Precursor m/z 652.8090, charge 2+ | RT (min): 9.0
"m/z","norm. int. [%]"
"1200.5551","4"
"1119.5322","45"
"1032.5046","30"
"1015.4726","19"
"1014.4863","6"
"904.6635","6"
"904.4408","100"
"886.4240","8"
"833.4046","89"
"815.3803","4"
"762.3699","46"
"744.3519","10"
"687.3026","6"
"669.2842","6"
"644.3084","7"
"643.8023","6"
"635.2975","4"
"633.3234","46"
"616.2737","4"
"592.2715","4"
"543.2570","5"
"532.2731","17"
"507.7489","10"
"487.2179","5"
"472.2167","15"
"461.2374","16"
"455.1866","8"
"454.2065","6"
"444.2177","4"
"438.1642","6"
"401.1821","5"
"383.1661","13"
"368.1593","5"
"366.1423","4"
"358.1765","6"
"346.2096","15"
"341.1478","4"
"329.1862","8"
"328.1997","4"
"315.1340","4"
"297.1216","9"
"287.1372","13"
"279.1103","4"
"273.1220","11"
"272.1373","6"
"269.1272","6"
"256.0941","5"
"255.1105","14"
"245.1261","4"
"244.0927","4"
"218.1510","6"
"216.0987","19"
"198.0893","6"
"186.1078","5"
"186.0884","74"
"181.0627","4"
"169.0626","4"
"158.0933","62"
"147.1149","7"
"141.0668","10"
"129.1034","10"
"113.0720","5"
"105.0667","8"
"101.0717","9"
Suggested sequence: NASQAAETADQAK [0.99]
PTMs: none
Formula: C51H85N17O23
Error: +2.3 ppm
Intensity explained: 88%
Bonds covered: 11 of 12
Protein: Methyl-accepting chemotaxis protein (C3Y92_15745, A0A4P6HPI9)
Precursor neutral mass: 1303.603 Da
Order not shown by the fragments: N1-A2
Annotation: 147.1149: y1 | 218.1510: y2 | 346.2096: y3 | 461.2374: y4 | 532.2731: y5 | 633.3234: y6 | 762.3699: y7 | 833.4046: y8 | 904.4408: y9 | 1032.5046: y10 | 1119.5322: y11 | 186.0884: b2 | 273.1220: b3 | 401.1821: b4 | 472.2167: b5 | 543.2570: b6 | 129.1034: y1-H2O | 328.1997: y3-H2O | 329.1862: y3-NH3 | 444.2177: y4-NH3 | 744.3519: y7-H2O | 886.4240: y9-H2O | 1014.4863: y10-H2O | 1015.4726: y10-NH3 | 507.7489: y10-H2O++ | 169.0626: b2-NH3 | 255.1105: b3-H2O | 256.0941: b3-NH3 | 383.1661: b4-H2O | 454.2065: b5-H2O | 455.1866: b5-NH3 | 158.0933: a2 | 245.1261: a3 | 643.8023: parent-H2O++ | 198.0893: internal-SQ-H2O | 216.0987: internal-SQ | 244.0927: internal-DQ | 269.1272: internal-ASQ-H2O | 287.1372: internal-ASQ | 315.1340: internal-ADQ | 358.1765: internal-ASQA | 101.0717: Imm-Q | 644.3084: parent-H2O++ M+1

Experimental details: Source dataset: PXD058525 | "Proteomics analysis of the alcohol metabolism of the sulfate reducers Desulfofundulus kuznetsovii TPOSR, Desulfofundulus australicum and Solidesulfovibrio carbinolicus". Sample conditions: material: cells; genotype: wild type; treatment: electron donor: methanol; dose: 20 mM; medium: sulfate basal medium with cobalt and vitamin B12; time: mid-exponential phase. The sample was digested using trypsin. Note that the data were acquired on Orbitrap Exploris 480 with HCD fragmentation.